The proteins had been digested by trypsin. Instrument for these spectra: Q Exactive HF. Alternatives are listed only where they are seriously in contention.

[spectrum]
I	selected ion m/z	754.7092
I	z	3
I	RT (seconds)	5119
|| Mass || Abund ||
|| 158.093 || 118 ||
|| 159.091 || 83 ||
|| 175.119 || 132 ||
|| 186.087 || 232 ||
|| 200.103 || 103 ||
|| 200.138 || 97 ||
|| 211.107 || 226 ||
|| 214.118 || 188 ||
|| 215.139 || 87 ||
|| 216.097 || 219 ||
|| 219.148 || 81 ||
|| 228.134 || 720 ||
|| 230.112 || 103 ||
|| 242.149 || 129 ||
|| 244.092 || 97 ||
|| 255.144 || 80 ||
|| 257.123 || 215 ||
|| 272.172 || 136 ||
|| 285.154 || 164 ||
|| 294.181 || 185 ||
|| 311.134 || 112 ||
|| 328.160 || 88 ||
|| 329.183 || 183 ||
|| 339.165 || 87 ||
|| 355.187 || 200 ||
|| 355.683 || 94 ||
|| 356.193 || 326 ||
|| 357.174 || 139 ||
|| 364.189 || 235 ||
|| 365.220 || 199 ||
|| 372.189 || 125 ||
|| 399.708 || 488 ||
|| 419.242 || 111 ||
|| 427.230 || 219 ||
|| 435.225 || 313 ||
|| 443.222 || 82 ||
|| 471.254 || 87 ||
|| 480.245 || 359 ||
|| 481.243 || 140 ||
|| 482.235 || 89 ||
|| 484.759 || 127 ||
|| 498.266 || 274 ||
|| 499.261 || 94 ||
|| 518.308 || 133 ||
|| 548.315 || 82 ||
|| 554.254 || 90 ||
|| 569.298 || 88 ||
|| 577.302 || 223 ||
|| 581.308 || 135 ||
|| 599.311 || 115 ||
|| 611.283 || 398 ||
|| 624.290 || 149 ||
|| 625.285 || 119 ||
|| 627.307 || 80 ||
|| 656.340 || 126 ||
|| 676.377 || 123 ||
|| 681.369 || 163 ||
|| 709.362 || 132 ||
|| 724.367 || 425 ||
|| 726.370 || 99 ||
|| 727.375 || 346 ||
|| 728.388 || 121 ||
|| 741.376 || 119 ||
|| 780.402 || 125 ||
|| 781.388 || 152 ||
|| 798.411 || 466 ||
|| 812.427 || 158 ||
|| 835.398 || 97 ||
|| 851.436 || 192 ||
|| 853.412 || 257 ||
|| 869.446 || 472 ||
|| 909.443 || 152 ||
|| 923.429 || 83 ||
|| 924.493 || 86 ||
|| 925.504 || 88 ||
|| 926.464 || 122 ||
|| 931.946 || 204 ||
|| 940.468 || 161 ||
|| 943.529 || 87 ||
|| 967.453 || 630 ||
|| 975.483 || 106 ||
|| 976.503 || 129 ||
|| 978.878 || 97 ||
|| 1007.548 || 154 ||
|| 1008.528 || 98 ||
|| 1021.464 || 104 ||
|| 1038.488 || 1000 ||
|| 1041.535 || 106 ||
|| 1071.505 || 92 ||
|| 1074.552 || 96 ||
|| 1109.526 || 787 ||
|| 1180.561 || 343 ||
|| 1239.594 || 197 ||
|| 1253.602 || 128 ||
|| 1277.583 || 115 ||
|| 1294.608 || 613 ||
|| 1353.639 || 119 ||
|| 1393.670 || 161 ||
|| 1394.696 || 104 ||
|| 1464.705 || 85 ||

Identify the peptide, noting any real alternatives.
  VQQAATQAAVNAAANELMDAFK | high, 99%

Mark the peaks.
294.181 -> y2, 365.220 -> y3, 480.245 -> y4, 611.283 -> y5, 724.367 -> y6, 853.412 -> y7, 967.453 -> y8, 1038.488 -> y9, 1109.526 -> y10, 1180.561 -> y11, 1294.608 -> y12, 1393.670 -> y13, 1464.705 -> y14, 228.134 -> b2, 356.193 -> b3, 427.230 -> b4, 498.266 -> b5, 599.311 -> b6, 727.375 -> b7, 798.411 -> b8, 869.446 -> b9, 835.398 -> y7-H2O, 1021.464 -> y9-NH3, 1277.583 -> y12-NH3, 909.443 -> y18-H2O++, 211.107 -> b2-NH3, 339.165 -> b3-NH3, 481.243 -> b5-NH3, 581.308 -> b6-H2O, 709.362 -> b7-H2O, 780.402 -> b8-H2O, 781.388 -> b8-NH3, 851.436 -> b9-H2O, 200.138 -> a2, 158.093 -> NA-CO internal, 186.087 -> NA internal, 200.103 -> QA internal, 214.118 -> VN internal, 216.097 -> NE-CO internal, 230.112 -> TQ internal, 242.149 -> AAV internal, 244.092 -> NE internal, 257.123 -> QQ internal, 285.154 -> AVN internal, 328.160 -> QQA internal, 357.174 -> NEL internal, 372.189 -> QAAT internal

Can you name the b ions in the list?
b2, b3, b4, b5, b6, b7, b8 and b9.

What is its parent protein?
Dynamin (A0A7M7Q164), residues 867 to 888 (other genes whose proteins hold it: 7).

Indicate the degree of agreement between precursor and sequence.
A theoretical m/z of 754.7110 puts the error at -2.3 ppm.

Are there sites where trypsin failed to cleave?
No missed sites.